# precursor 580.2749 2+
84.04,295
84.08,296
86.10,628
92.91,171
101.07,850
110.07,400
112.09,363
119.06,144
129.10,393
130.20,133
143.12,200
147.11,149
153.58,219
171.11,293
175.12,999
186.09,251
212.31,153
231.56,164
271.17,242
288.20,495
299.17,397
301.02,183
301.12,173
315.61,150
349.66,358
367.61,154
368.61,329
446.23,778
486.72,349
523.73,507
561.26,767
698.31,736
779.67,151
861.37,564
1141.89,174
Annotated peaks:
mz,ion
175.12,y1 +R
446.23,y4 +AAE
561.26,y5 +D
698.31,y6 +H
349.66,y6^2
861.37,y7 +Y
523.73,y9^2 +GQ
171.11,b2 +LG
299.17,b3 +Q
486.72,y8-NH3^2
143.12,a2
271.17,a3
186.09,int GQ
84.04,imm E-H2O
86.10,imm L/I
101.07,imm Q
110.07,imm H
112.09,imm R-NH3
Top candidate: LGQYHDAAER (99%)
Formula: C49H74N16O17
Error: -5.6 ppm
Intensity explained: 71%
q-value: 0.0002
Protein's organism: Nitrospira moscoviensis
Observed mass: 1158.535 Da

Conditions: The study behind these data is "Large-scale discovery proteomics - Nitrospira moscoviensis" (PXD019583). Sample source (organism): Nitrospira moscoviensis. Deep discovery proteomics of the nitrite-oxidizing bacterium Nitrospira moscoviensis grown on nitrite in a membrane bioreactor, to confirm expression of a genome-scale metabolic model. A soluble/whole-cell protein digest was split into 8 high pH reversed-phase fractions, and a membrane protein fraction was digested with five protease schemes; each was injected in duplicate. Experimental condition: run type: fraction series; strain: M-1; genome: NZ_CP011801.1; material: cells; medium: NOB mineral salts medium with nitrite; setting: membrane bioreactor, steady state; extract: soluble protein fraction, high pH reversed-phase fractionated; fraction: high pH fraction 2. The protease here was trypsin. Acquisition was done on Q Exactive.